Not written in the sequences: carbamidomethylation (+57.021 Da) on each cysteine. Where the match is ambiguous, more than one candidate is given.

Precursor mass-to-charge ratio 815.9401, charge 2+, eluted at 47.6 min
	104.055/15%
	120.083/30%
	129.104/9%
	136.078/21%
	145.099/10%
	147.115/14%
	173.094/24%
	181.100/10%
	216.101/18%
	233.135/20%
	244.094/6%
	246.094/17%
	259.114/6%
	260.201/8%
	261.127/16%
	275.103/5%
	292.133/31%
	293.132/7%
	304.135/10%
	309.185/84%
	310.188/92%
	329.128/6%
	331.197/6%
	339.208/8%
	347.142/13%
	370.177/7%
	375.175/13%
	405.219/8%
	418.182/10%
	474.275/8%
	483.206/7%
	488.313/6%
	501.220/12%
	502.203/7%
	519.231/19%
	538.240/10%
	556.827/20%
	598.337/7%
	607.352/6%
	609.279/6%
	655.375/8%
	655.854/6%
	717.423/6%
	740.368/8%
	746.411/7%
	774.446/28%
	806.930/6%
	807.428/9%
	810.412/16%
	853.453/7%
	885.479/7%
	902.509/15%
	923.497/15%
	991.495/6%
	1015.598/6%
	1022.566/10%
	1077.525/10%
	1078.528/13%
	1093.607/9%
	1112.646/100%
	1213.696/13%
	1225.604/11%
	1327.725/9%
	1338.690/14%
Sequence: TAMNTPIQGSAADIIK
Estimated confidence: very strong, 99%
Molecular formula: C69H119N19O24S | Precursor error: +16.0 ppm | Share of listed intensity explained: 42% | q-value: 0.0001
Peak identities:
104.055	imm M
129.104	y1-H2O
145.099	a2
147.115	y1
173.094	b2
216.101	internal-GSA
260.201	y2
304.135	b3
339.208	internal-PIQ
347.142	internal-MNT
418.182	b4
488.313	y4
501.220	b5-H2O
502.203	b5-NH3
519.231	b5
556.827	y11²⁺
607.352	y12²⁺
655.854	y13-NH3²⁺
717.423	y7
774.446	y8
806.930	precursor-H2O²⁺
807.428	precursor-NH3²⁺
885.479	y9-NH3
902.509	y9
1015.598	y10
1112.646	y11
1213.696	y12

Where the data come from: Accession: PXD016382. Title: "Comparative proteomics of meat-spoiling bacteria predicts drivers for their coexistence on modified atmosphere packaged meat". The digest was prepared with trypsin. Spectra were acquired by HCD fragmentation; the instrument was Q Exactive HF-X.